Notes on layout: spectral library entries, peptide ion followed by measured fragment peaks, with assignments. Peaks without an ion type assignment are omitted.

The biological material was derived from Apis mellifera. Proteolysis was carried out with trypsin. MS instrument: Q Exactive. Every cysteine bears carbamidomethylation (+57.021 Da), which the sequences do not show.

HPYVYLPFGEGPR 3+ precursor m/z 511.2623
759.373 <100> y7, 662.326 <94> y6, 136.076 <79> Y immonium, 120.081 <75> F immonium, 515.258 <63> y5,
110.072 <48> H immonium, 175.119 <39> y1, 660.312 <35> b5, 380.171 <34> b3-H2O, 329.192 <32> y3,
235.118 <30> b2, 245.128 <30> internal PF, 217.133 <27> internal PF-CO, 642.303 <15> b5-H2O, 497.253 <14> b4,
312.164 <13> y3-NH3, 261.123 <13> internal PY
Reliability: almost certain